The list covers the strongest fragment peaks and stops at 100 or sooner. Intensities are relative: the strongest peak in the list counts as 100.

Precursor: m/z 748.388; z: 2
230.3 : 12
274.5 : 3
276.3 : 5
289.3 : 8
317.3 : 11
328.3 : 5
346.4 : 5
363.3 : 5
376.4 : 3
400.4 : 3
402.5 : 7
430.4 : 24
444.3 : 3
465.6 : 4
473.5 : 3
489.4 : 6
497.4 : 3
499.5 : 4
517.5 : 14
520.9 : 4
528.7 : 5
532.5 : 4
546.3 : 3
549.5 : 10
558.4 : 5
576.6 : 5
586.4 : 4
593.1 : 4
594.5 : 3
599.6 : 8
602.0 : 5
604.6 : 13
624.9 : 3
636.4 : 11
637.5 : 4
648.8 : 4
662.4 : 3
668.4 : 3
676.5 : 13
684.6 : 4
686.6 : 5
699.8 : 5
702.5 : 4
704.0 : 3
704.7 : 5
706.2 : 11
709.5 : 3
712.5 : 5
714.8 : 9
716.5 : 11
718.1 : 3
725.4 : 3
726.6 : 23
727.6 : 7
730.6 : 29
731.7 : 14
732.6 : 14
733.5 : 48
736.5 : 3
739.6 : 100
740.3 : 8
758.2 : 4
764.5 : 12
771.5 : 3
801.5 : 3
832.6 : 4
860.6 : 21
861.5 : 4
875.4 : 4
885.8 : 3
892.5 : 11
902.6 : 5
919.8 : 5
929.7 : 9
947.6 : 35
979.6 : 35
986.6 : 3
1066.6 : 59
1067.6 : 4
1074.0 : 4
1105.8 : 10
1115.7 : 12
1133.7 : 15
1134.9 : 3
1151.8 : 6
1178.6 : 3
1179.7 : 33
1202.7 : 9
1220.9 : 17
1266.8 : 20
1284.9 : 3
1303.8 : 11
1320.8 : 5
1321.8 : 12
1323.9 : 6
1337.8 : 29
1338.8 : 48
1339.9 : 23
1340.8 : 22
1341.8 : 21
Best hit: [TMT6plex]-SLSSQQSWSTR 0.99
Modifications: a TMT 6/10/11-plex tag on the N-terminus
Elemental formula: C60[13C]4H103N18[15N]O22
Calculated monoisotopic mass: 1494.7630 Da
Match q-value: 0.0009
Taxon: Mus musculus
Measured neutral mass: 1494.761 Da
Order taken from the database: none
Peak annotations: 276.3 y(2); 363.3 y(3); 549.5 y(4); 636.4 y(5); 764.5 y(6); 892.5 y(7); 979.6 y(8); 1066.6 y(9); 1179.7 y(10); 317.3 b(1); 430.4 b(2); 517.5 b(3); 604.6 b(4); 732.6 b(5); 860.6 b(6); 947.6 b(7); 1133.7 b(8); 1321.8 b(10); 346.4 y(3)-17; 532.5 y(4)-17; 499.5 b(3)-18; 586.4 b(4)-18; 929.7 b(7)-18; 1115.7 b(8)-18; 1202.7 b(9)-18; 1303.8 b(10)-18; 289.3 a(1); 402.5 a(2); 489.4 a(3); 832.6 a(6); 739.6 precursor-18^2; 637.5 y(5) isotope; 861.5 b(6) isotope; 1067.6 y(9) isotope; 1134.9 b(8) isotope

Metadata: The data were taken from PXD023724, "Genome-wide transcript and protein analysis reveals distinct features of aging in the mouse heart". The material is from Mus musculus. The sample: strain: Diversity Outbred; material: heart; mixed in run: 10 mice of ages 6, 12 and 18 months, both sexes. Proteins were subjected to digestion with trypsin. MS/MS on Orbitrap Fusion, fragmentation by CID. Fragments were measured at unit resolution, so match them within 0.5 m/z.